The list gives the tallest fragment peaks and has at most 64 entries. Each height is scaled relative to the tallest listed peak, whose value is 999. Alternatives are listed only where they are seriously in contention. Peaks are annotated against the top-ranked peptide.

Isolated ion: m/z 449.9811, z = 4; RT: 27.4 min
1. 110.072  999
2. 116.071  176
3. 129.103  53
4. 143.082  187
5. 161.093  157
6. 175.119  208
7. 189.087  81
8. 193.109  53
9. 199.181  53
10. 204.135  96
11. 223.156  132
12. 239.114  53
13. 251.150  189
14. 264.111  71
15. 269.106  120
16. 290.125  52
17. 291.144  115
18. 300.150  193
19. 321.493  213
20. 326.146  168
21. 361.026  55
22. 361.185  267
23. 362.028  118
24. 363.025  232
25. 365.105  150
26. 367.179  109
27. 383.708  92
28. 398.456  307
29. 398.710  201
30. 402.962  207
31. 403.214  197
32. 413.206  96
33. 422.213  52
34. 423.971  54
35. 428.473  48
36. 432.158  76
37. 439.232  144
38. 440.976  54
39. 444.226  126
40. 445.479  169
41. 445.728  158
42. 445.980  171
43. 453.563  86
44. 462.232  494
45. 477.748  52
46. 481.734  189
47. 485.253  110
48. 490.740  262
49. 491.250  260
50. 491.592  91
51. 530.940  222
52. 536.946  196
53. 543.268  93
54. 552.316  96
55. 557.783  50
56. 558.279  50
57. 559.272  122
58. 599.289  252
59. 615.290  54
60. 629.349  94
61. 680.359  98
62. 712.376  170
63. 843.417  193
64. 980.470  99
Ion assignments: 110.07 (Imm-H), 462.23 (y4), 361.19 (y3), 490.74 (y8(2+)), 599.29 (y5), 175.12 (y1), 402.96 (y13(4+)), 403.21 (y13(4+) isotope), 536.95 (y13(3+)), 843.42 (y7), 300.15 (y5(2+)), 251.15 (int(HL)), 481.73 (y8-H2O(2+)), 445.98 (precursor-NH3(4+) isotope), 712.38 (y6), 445.48 (precursor-H2O(4+)), 326.15 (b3), 445.73 (precursor-NH3(4+)), 161.09 (a2), 439.23 (b4), 223.16 (int(HL-CO)), 444.23 (y4-H2O), 559.27 (y9(2+)), 269.11 (int(HM)), 291.14 (y5-H2O(2+)), 980.47 (y8), 552.32 (b5), 413.21 (y7-H2O(2+)), 543.27 (b9(2+)), 453.56 (y11(3+)), 189.09 (b2), 239.11 (int(TH)), 422.21 (y7(2+)), 477.75 (b8(2+))
Best candidate: STHLLQHHMIHTGER - secure
Modifications: none
Intensity explained: 64%
Bonds covered: 12 of 14
From protein: Zinc finger protein 264 (ZNF264, O43296)
Residues: 243-257
Protein's organism: Homo sapiens
Precursor neutral mass: 1795.895 Da

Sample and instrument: The specimen is from Homo sapiens. Proteins were cut into peptides with trypsin. Peptide fragmentation: HCD.